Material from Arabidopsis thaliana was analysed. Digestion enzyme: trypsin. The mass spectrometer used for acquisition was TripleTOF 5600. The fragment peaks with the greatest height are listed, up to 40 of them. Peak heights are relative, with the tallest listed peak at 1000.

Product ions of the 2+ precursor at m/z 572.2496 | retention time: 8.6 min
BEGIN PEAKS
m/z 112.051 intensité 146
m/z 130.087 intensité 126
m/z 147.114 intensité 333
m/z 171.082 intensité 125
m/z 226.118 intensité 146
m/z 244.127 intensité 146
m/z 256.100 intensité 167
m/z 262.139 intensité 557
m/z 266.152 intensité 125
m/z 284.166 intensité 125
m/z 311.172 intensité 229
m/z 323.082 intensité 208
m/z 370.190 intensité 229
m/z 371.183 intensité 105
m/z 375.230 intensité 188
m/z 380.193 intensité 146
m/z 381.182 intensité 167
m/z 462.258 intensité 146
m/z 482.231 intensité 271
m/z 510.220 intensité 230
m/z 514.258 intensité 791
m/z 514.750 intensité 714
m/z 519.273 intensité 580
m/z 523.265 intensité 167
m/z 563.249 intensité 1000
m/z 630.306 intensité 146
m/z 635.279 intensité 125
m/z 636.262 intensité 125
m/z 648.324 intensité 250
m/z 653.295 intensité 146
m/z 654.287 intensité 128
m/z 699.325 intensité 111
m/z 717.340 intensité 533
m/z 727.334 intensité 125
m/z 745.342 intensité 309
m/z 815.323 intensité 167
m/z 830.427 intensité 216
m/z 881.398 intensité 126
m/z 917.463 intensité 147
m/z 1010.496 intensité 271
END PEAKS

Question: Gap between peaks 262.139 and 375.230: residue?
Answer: Subtraction gives 113.091, which matches the residue mass of leucine or isoleucine (L/I) (113.084).

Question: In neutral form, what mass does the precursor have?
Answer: A neutral mass of 1142.485 Da follows from (m/z − 1.00728) × 2.

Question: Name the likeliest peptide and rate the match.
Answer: QSLS[+79.9663]EGSLDK
Conf.: 99%
Alternatives: none in contention

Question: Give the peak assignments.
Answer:
y1-NH3: 130.087
y1: 147.114
y2-H2O: 244.127
y2: 262.139
b3-H2O: 311.172
y3: 375.230
y4: 462.258
y5: 519.273
prec-H3PO4^2: 523.265
prec-H2O^2: 563.249
y6-H2O: 630.306
y6: 648.324
y7-H3PO4: 717.340
y7: 815.323
y8-H3PO4: 830.427
y9-H3PO4: 917.463

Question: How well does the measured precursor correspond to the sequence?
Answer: The error is -0.9 ppm, given a calculated m/z of 572.2501.

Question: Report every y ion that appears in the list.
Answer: y1, y2, y3, y4, y5, y6 and y7.